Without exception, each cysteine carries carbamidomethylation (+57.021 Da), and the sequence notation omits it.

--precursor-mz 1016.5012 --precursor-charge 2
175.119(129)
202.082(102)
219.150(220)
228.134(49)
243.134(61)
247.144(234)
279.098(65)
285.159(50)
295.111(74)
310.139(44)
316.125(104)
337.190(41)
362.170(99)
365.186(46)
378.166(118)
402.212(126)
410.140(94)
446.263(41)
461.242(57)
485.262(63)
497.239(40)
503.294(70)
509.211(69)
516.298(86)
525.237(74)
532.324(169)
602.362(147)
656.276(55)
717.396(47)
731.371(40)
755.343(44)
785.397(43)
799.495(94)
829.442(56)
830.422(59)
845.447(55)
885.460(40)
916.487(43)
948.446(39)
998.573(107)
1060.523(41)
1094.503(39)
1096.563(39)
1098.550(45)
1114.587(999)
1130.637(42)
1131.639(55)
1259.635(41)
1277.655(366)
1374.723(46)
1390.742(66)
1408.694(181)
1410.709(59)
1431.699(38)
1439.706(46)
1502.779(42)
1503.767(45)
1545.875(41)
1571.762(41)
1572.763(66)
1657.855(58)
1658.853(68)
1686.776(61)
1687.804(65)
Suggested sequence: VFVDYMYPTAQDVTNIR
P(correct): 99%
Next best: none in contention
Modified residues: none | Matched intensity: 60% | Backbone bonds with an ion: 12 of 16 | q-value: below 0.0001 | Observed mass: 2030.988 Da | Order not shown by the fragments: V1-F2, P8-T9, T14-I16
Fragment ions:
175.119(129) [y(1)]
202.082(102) [?]
219.150(220) [a(2)]
228.134(49) [int(NI)]
243.134(61) [?]
247.144(234) [b(2)]
279.098(65) [int(DY)]
285.159(50) [?]
295.111(74) [int(YM)]
310.139(44) [?]
316.125(104) [?]
337.190(41) [?]
362.170(99) [int(FVD)]
365.186(46) [?]
378.166(118) [int(VDY)]
402.212(126) [?]
410.140(94) [int(DYM)]
446.263(41) [?]
461.242(57) [b(4)]
485.262(63) [?]
497.239(40) [?]
503.294(70) [y(4)]
509.211(69) [int(VDYM)]
516.298(86) [?]
525.237(74) [int(FVDY)]
532.324(169) [?]
602.362(147) [y(5)]
656.276(55) [?]
717.396(47) [y(6)]
731.371(40) [?]
755.343(44) [b(6)]
785.397(43) [?]
799.495(94) [?]
829.442(56) [?]
830.422(59) [?]
845.447(55) [y(7)]
885.460(40) [?]
916.487(43) [y(8)]
948.446(39) [?]
998.573(107) [?]
1060.523(41) [?]
1094.503(39) [?]
1096.563(39) [y(10)-H2O]
1098.550(45) [?]
1114.587(999) [y(10)]
1130.637(42) [?]
1131.639(55) [?]
1259.635(41) [y(11)-H2O]
1277.655(366) [y(11)]
1374.723(46) [?]
1390.742(66) [?]
1408.694(181) [y(12)]
1410.709(59) [?]
1431.699(38) [?]
1439.706(46) [?]
1502.779(42) [?]
1503.767(45) [?]
1545.875(41) [?]
1571.762(41) [y(13)]
1572.763(66) [y(13)+i]
1657.855(58) [?]
1658.853(68) [?]
1686.776(61) [y(14)]
1687.804(65) [?]

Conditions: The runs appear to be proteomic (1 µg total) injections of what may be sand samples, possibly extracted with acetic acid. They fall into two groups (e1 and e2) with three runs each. The proteins were cleaved with trypsin. Ion dissociation was performed by HCD.